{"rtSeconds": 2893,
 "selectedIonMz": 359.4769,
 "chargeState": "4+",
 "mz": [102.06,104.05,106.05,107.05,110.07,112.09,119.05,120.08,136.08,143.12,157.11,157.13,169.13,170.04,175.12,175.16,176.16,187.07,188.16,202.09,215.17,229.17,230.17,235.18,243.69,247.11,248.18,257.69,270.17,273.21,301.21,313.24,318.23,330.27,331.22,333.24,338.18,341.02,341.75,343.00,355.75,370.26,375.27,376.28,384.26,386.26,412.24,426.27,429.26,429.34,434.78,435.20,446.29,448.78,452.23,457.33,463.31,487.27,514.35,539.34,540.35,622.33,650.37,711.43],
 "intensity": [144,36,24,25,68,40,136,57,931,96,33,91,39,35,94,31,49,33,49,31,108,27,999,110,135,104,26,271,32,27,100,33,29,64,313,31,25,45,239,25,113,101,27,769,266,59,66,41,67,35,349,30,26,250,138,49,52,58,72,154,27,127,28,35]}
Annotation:
- y1 +K(tmt), 376.28
- y2 +Y, 539.34
- y2++, 270.17
- b2++ +RK(tmt), 257.69
- b4++ +PV, 355.75
- b5++ +G, 384.26
- b6++ +E, 448.78
- y3-H2O, 650.37
- imm. E, 102.06
- imm. R-NH3, 112.09
- imm. Y, 136.08
- tag ion, 230.17
Top candidate: RK(tmt)PVGEYK(tmt), near certain, 98%
Modified residues: a TMT 6/10/11-plex tag on K2 and a TMT 6/10/11-plex tag on K8; Theoretical neutral mass: 1433.8760 Da; Cleavages seen: 5 of 7; Measured neutral mass: 1433.878 Da

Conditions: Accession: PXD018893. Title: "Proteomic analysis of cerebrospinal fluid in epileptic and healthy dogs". Organism(s): Canis lupus familiaris. Sample conditions: material: cerebrospinal fluid. Proteins were digested with trypsin. Which instrument? Q Exactive Plus.